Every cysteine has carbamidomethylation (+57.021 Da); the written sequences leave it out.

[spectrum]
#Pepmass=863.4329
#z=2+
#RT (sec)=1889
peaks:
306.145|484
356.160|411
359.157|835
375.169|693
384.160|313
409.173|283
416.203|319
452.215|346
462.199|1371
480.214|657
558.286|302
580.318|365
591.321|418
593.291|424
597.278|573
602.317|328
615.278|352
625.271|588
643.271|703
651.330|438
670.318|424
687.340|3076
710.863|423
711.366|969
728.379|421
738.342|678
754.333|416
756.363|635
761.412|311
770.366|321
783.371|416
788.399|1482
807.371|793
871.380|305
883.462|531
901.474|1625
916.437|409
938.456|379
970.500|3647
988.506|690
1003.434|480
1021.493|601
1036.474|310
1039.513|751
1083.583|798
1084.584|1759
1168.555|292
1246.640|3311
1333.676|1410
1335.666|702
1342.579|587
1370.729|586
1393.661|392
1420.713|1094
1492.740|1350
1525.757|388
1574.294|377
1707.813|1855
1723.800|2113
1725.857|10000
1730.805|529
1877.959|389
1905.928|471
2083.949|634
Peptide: YAASSYLS(-h2o)LTPEQWK
Assignment confidence: 90%
Alternatives: -
Mods: dehydration on S8 | Elemental formula: C81H116N18O24 | Monoisotopic mass: 1724.8410 Da | Matched intensity: 63% | Cleavages seen: 9 of 14
Peaks accounted for: y5 = 687.340 | y6 = 788.399 | y7 = 901.474 | y8 = 970.500 | y9 = 1083.583 | y10 = 1246.640 | y11 = 1333.676 | y12 = 1420.713 | y12^2 = 710.863 | b3 = 306.145 | b5 = 480.214 | b6 = 643.271 | b7 = 756.363 | b9 = 938.456 | b10 = 1039.513 | b13 = 1393.661 | y5-NH3 = 670.318 | y7-H2O = 883.462 | b4-H2O = 375.169 | b5-H2O = 462.199 | b6-H2O = 625.271 | b7-H2O = 738.342 | b8-H2O = 807.371 | b10-H2O = 1021.493 | a5 = 452.215 | a6 = 615.278 | precursor = 1725.857 | internal ASSY = 409.173

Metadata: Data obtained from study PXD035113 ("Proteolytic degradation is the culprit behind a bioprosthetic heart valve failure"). Sample origin: Homo sapiens. Enzyme used for proteolysis: trypsin. MS instrument: maXis.